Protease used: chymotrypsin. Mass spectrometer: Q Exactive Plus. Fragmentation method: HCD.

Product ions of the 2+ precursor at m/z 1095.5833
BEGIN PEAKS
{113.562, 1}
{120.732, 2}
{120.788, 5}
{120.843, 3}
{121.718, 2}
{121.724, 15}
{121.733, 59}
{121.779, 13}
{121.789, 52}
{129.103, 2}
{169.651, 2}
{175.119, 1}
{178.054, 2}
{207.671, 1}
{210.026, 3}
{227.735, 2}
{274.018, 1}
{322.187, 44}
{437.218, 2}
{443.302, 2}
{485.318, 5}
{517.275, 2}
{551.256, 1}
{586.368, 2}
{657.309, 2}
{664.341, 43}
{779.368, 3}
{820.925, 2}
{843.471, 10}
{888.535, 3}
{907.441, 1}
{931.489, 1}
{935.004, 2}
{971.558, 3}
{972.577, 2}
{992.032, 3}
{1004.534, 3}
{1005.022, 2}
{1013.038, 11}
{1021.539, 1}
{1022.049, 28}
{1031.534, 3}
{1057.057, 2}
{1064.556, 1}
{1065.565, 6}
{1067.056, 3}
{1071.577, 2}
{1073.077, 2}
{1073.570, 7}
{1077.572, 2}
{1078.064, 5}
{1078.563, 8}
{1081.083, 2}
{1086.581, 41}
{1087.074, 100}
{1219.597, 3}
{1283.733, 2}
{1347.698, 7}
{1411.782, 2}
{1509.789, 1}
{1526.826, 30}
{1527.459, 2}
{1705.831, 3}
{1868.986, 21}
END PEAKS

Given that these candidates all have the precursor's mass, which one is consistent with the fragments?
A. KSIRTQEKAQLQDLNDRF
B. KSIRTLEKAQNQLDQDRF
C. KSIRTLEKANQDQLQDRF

Result: A, KSIRTQEKAQLQDLNDRF. Count the b and y ions that match: 21 for A, 10 for B and 10 for C.

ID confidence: secure, 99%
Fragment ions:
322.19  y2
437.22  y3
485.32  b4
551.26  y4
586.37  b5
664.34  y5
779.37  y6
843.47  b7
907.44  y7
931.49  y15++
935.00  b16++
971.56  b8
1004.53  b17-NH3++
1013.04  b17++
1031.53  y17++
1086.58  precursor-H2O++
1087.07  precursor-NH3++
1219.60  y10
1283.73  b11
1347.70  y11
1411.78  b12
1509.79  b13-NH3
1526.83  b13
1705.83  y14
1868.99  b16